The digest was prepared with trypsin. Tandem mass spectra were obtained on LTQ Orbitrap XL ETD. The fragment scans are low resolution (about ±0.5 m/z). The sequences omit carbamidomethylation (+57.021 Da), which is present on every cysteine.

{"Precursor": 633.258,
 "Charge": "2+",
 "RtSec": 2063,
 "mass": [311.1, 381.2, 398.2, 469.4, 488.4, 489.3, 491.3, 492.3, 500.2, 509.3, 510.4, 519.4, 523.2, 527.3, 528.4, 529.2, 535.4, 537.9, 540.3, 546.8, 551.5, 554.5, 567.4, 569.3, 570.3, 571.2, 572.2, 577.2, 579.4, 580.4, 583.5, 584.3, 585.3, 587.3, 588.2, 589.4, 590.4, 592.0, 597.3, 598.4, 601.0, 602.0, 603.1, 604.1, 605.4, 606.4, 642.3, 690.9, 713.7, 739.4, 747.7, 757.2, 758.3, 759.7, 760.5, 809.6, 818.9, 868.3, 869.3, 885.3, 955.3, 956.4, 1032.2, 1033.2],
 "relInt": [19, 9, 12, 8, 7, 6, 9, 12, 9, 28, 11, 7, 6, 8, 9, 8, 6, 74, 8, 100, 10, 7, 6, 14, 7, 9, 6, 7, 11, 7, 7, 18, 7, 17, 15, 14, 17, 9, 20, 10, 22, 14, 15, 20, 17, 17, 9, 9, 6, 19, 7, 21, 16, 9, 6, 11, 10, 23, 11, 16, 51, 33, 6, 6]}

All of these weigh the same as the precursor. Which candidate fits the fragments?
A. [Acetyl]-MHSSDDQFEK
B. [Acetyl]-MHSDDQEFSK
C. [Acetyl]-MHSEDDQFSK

Option C. In terms of matched b and y ions, the counts are 6 for A, 9 for B and 13 for C.

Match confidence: 99%
Peak annotations: y3 (381.2); y4 (509.3); y6 (739.4); y8 (955.3); y9^2 (546.8); b2 (311.1); b3 (398.2); b4 (527.3); b5 (642.3); b6 (757.2); b7 (885.3); y4-18 (491.3); y9-18^2 (537.9); y7 or b7-17 (868.3); y4 13C (510.4); y8 13C (956.4)